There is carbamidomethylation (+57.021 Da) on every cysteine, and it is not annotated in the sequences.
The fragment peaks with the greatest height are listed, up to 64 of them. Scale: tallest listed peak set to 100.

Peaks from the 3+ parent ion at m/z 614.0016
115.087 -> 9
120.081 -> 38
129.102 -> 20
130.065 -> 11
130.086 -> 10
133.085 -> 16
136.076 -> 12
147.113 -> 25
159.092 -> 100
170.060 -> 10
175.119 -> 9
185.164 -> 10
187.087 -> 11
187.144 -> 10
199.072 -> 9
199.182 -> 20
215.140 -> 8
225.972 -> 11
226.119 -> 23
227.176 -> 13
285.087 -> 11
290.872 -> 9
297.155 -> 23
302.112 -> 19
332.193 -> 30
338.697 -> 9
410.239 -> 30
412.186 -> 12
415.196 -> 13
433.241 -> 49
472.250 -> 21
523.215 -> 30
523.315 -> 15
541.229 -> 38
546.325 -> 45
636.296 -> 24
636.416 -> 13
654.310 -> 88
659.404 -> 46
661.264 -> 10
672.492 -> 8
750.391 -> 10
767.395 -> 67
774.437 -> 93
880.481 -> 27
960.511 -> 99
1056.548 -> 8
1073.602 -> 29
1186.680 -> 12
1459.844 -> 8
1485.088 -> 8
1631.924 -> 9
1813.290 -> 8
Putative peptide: EDPQAIIIWDILTGQK
P(correct): 0.99
Bonds covered: 10 of 15
Species: Scophthalmus maximus
Neutral mass: 1838.983 Da
Order not shown by the fragments: E1-A5, G14-Q15
Fragment matches:
115.087 -> 9 <none>
120.081 -> 38 <none>
129.102 -> 20 <y1-18>
130.065 -> 11 <none>
130.086 -> 10 <y1-17>
133.085 -> 16 <none>
136.076 -> 12 <none>
147.113 -> 25 <y1>
159.092 -> 100 <imm W>
170.060 -> 10 <none>
175.119 -> 9 <none>
185.164 -> 10 <none>
187.087 -> 11 <none>
187.144 -> 10 <internal-LT-28>
199.072 -> 9 <none>
199.182 -> 20 <internal-II-28>
215.140 -> 8 <internal-LT>
225.972 -> 11 <none>
226.119 -> 23 <internal-PQ>
227.176 -> 13 <internal-II>
285.087 -> 11 <none>
290.872 -> 9 <none>
297.155 -> 23 <internal-PQA>
302.112 -> 19 <internal-WD>
332.193 -> 30 <y3>
338.697 -> 9 <none>
410.239 -> 30 <internal-PQAI>
412.186 -> 12 <internal-DPQA>
415.196 -> 13 <internal-IWD>
433.241 -> 49 <y4>
472.250 -> 21 <y8-17(2+)>
523.215 -> 30 <b5-18>
523.315 -> 15 <none>
541.229 -> 38 <b5>
546.325 -> 45 <y5>
636.296 -> 24 <b6-18>
636.416 -> 13 <none>
654.310 -> 88 <b6>
659.404 -> 46 <y6>
661.264 -> 10 <none>
672.492 -> 8 <none>
750.391 -> 10 <none>
767.395 -> 67 <b7>
774.437 -> 93 <y7>
880.481 -> 27 <b8>
960.511 -> 99 <y8>
1056.548 -> 8 <none>
1073.602 -> 29 <y9>
1186.680 -> 12 <y10>
1459.844 -> 8 <none>
1485.088 -> 8 <none>
1631.924 -> 9 <none>
1813.290 -> 8 <none>

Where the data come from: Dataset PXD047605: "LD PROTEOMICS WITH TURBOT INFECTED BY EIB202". Organism: Scophthalmus maximus. The sample: material: liver lipid droplets; time: 48 hours post-injection; treatment: PBS injection (control). The peptides result from digestion with trypsin. Peptides were fragmented with HCD and the spectra were recorded on Q Exactive HF.